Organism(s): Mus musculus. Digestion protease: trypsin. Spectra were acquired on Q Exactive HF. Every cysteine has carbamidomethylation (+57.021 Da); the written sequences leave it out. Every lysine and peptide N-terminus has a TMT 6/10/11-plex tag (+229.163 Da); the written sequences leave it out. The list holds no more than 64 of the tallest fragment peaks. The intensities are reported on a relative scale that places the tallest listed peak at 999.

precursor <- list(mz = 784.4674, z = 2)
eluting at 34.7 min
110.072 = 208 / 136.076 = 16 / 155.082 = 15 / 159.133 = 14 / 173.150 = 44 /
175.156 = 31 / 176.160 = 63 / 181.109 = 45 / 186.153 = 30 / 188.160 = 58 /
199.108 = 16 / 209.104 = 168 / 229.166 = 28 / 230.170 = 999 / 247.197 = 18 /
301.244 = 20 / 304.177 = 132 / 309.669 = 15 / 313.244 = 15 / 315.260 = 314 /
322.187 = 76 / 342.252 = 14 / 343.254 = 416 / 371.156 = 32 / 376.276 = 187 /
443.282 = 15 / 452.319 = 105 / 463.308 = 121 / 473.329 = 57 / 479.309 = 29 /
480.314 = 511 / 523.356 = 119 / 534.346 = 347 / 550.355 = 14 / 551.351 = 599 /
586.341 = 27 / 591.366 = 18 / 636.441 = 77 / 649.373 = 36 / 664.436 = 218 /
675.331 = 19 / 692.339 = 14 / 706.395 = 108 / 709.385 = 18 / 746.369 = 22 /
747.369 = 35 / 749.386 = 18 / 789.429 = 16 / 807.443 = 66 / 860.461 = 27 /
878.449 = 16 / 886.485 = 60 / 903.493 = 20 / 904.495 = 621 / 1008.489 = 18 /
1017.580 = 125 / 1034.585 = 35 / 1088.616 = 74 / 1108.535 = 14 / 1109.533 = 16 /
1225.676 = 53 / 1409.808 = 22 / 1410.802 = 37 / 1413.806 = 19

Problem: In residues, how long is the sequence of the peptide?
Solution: 11 residues in total.

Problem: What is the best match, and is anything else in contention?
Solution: IHALPTGDASK (confidence 99%)

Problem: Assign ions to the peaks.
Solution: 376.28 (y1+) | 463.31 (y2+) | 534.35 (y3+) | 649.37 (y4+) | 706.40 (y5+) | 807.44 (y6+) | 904.50 (y7+) | 1017.58 (y8+) | 1088.62 (y9+) | 1225.68 (y10+) | 343.25 (b1+) | 480.31 (b2+) | 551.35 (b3+) | 664.44 (b4+) | 1034.59 (b8+) | 789.43 (y6-H2O+) | 886.49 (y7-H2O+) | 315.26 (a1+) | 452.32 (a2+) | 523.36 (a3+) | 636.44 (a4+) | 181.11 (internal HA-CO) | 199.11 (internal PT) | 209.10 (internal HA) | 322.19 (internal HAL) | 371.16 (internal PTGD) | 110.07 (H immonium) | 230.17 (intact tag)

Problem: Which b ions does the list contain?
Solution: b1, b2, b3, b4 and b8.

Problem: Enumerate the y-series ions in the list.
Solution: y1, y2, y3, y4, y5, y6, y7, y8, y9 and y10.